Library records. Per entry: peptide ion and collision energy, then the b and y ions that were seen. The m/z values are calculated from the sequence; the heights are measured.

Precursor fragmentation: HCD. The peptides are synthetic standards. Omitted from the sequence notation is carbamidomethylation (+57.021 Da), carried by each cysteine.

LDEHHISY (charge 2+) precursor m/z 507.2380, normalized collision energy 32
900.385; 20 <y7>,
832.395; 6 <b7>,
785.358; 8 <y6>,
745.363; 16 <b6>,
656.315; 11 <y5>,
632.279; 100 <b5>,
519.256; 14 <y4>,
495.220; 23 <b4>,
450.696; 15 <y7++>,
416.701; 26 <b7++>,
393.182; 5 <y6++>,
382.197; 2 <y3>,
373.185; 9 <b6++>,
358.161; 3 <b3>,
328.661; 1 <y5++>,
316.643; 9 <b5++>,
269.113; 72 <y2>,
229.118; 26 <b2>,
182.081; 72 <y1>

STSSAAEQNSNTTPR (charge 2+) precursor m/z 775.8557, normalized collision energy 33
1362.624; 13 <y13>,
1275.592; 18 <y12>,
1188.560; 30 <y11>,
1117.523; 100 <y10>,
1046.486; 76 <y9>,
917.444; 72 <y8>,
789.385; 47 <y7>,
675.342; 26 <y6>,
588.310; 14 <y5>,
505.225; 4 <b6>,
474.267; 5 <y4>,
434.188; 6 <b5>,
373.219; 25 <y3>,
272.172; 54 <y2>,
189.087; 17 <b2>,
175.119; 5 <y1>

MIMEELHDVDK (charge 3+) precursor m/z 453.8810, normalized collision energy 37
1115.504; 5 <y9>,
984.463; 12 <y8>,
855.421; 11 <y7>,
726.378; 15 <y6>,
613.294; 32 <y5>,
558.255; 6 <y9++>,
476.235; 27 <y4>,
363.693; 6 <y6++>,
361.208; 12 <y3>,
307.151; 5 <y5++>,
262.140; 27 <y2>,
245.132; 14 <b2>,
147.113; 100 <y1>

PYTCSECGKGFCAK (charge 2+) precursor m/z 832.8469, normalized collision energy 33
1404.570; 97 <y12>,
1303.523; 92 <y11>,
1143.492; 79 <y10>,
1056.460; 37 <y9>,
927.418; 55 <y8>,
784.321; 66 <y13++>,
767.387; 30 <y7>,
702.789; 64 <y12++>,
652.265; 43 <y11++>,
582.270; 100 <y5>,
378.181; 70 <y3>,
362.171; 54 <b3>,
261.123; 85 <b2>

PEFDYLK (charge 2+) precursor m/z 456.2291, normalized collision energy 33
814.398; 53 <y6>,
685.356; 54 <y5>,
538.287; 16 <y4>,
489.198; 38 <b4>,
423.260; 26 <y3>,
260.197; 35 <y2>,
227.103; 80 <b2>,
147.113; 100 <y1>

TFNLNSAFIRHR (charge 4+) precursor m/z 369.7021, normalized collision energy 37
728.431; 2 <y5>,
581.363; 2 <y4>,
500.775; 5 <y8++>,
476.250; 3 <b4>,
468.279; 4 <y3>,
443.754; 30 <y7++>,
400.238; 21 <y6++>,
364.719; 53 <y5++>,
363.166; 29 <b3>,
312.178; 35 <y2>,
291.185; 18 <y4++>,
249.123; 48 <b2>,
234.643; 4 <y3++>,
175.119; 100 <y1>,
156.593; 2 <y2++>

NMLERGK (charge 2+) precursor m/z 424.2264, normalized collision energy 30
733.403; 14 <y6>,
602.362; 100 <y5>,
489.278; 29 <y4>,
367.205; 20 <y6++>,
360.235; 8 <y3>,
359.175; 6 <b3>,
301.685; 5 <y5++>,
246.091; 16 <b2>,
204.134; 2 <y2>,
147.113; 10 <y1>

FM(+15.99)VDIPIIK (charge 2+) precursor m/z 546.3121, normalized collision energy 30
944.549; 10 <y8>,
832.427; 4 <b7>,
797.513; 100 <y7>,
719.343; 2 <b6>,
698.445; 42 <y6>,
622.291; 7 <b5>,
583.418; 26 <y5>,
509.206; 8 <b4>,
472.778; 15 <y8++>,
470.334; 44 <y4>,
394.180; 6 <b3>,
295.111; 46 <b2>,
260.197; 16 <y2>,
147.113; 16 <y1>

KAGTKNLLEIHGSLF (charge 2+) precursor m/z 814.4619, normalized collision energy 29
1205.700; 12 <b11>,
1142.620; 11 <y10>,
1068.641; 43 <b10>,
1028.578; 12 <y9>,
955.557; 23 <b9>,
915.493; 9 <y8>,
826.515; 17 <b8>,
750.414; 31 <y14++>,
731.922; 94 <b14++>,
714.896; 24 <y13++>,
675.380; 100 <b13++>,
673.367; 21 <y6>,
631.864; 39 <b12++>,
603.354; 58 <b11++>,
560.283; 47 <y5>,
486.303; 15 <b5>,
358.208; 10 <b4>,
166.086; 9 <y1>

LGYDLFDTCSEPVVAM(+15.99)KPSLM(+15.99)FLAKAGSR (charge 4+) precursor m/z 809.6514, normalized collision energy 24
1301.535; 13 <b11>,
1076.069; 10 <y20++>,
968.031; 82 <y18++>,
929.801; 21 <y25+++>,
925.430; 8 <b8>,
919.505; 11 <y17++>,
892.106; 100 <y24+++>,
869.971; 25 <y16++>,
843.083; 85 <y23+++>,
824.383; 26 <b7>,
820.437; 41 <y15++>,
804.741; 70 <y22+++>,
784.918; 15 <y14++>,
771.058; 36 <y21+++>,
717.715; 19 <y20+++>,
711.400; 15 <y13++>,
709.356; 41 <b6>,
688.704; 5 <y19+++>,
647.353; 23 <y12++>,
645.690; 69 <y18+++>,
613.339; 4 <y17+++>,
589.342; 10 <y6>,
580.316; 9 <y16+++>,
562.287; 52 <b5>,
547.293; 7 <y15+++>,
518.305; 7 <y5>,
449.203; 82 <b4>,
390.210; 8 <y4>,
334.176; 14 <b3>,
319.172; 7 <y3>,
175.119; 5 <y1>,
171.113; 12 <b2>

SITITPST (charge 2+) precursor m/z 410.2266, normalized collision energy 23
619.330; 9 <y6>,
518.282; 1 <y5>,
516.303; 5 <b5>,
415.255; 3 <b4>,
405.198; 7 <y4>,
304.150; 21 <y3>,
302.171; 16 <b3>,
207.098; 1 <y2>,
201.123; 100 <b2>,
120.066; 6 <y1>

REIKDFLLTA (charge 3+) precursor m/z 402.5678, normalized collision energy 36
789.425; 30 <b6>,
642.357; 100 <b5>,
527.330; 24 <b4>,
399.235; 23 <b3>,
395.216; 35 <b6++>,
286.151; 37 <b2>,
191.103; 58 <y2>